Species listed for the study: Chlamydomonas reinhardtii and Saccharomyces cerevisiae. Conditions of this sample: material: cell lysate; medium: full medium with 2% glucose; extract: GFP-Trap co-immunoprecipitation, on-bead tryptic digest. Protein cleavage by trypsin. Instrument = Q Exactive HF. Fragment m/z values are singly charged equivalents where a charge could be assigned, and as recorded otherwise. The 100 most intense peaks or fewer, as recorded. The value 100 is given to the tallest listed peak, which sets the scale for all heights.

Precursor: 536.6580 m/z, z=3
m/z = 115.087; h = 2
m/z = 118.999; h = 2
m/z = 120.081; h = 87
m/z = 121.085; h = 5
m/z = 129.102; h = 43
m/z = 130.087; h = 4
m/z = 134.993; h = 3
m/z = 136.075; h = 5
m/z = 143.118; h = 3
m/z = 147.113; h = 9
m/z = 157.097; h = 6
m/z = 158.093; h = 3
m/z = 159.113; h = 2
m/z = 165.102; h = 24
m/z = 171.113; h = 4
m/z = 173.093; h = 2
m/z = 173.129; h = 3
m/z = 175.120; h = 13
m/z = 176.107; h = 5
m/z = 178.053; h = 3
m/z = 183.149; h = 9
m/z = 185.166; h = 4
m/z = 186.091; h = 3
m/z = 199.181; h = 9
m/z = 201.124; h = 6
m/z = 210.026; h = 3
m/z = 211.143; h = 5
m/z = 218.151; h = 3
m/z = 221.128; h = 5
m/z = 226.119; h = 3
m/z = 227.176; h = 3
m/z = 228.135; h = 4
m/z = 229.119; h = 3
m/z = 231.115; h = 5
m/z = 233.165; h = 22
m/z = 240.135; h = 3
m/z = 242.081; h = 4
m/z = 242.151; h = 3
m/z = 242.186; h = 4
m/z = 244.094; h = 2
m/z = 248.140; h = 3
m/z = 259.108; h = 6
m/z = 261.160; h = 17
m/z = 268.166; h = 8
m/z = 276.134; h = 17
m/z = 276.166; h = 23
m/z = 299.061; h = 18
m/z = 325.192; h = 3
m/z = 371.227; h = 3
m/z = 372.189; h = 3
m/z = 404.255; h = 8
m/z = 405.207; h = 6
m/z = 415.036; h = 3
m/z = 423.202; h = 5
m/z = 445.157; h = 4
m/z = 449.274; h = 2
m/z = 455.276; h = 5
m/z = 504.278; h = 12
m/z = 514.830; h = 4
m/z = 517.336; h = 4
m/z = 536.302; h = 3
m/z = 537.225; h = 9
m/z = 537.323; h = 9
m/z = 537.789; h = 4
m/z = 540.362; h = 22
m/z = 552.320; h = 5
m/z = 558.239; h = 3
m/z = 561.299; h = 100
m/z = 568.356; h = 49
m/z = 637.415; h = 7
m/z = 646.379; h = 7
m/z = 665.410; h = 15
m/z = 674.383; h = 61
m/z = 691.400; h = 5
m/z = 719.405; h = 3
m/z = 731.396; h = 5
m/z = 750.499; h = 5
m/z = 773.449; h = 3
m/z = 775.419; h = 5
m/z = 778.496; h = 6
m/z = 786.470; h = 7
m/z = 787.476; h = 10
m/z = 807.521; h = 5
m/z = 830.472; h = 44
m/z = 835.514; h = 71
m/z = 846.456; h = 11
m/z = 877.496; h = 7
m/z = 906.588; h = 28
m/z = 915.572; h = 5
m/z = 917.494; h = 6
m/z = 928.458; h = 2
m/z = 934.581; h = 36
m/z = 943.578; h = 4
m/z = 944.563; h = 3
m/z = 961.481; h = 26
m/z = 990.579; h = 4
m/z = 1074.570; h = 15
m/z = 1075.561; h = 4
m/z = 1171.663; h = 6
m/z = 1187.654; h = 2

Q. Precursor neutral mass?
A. Neutral mass = 3 × (m/z − 1.00728) = 1606.952 Da.

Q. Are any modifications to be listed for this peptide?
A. Modifications to report: none.

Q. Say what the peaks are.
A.
y1: 175.120
y2: 276.166
y3: 405.207
y4: 504.278
y5: 561.299
y6: 674.383
y7: 773.449
y8: 830.472
b5: 455.276
b6: 568.356
b7: 665.410
b8: 778.496
b9: 835.514
b10: 934.581
y1-NH3: 158.093
a6: 540.362
a7: 637.415
a8: 750.499
a9: 807.521
a10: 906.588
internal-GV-CO: 129.102
internal-LG-CO: 143.118
internal-GV: 157.097
internal-LG: 171.113
internal-IP-CO: 183.149
internal-VE-CO: 201.124
internal-IP: 211.143
internal-LGG: 228.135
internal-VE: 229.119
internal-GIP: 268.166

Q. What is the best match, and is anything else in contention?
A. ARLGGIPLGVIGVETR
ID confidence: 99%
Runners-up: none

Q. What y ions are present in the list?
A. y1, y2, y3, y4, y5, y6, y7 and y8.

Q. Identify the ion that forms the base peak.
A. The peak at m/z 561.299 belongs to y5, i.e. the last 5 residues (GVETR), charge 1+.

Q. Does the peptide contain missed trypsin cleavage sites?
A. n = 1; after R2.

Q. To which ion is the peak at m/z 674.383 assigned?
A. The ion y6 accounts for m/z 674.383: the last 6 residues (IGVETR), charge 1+.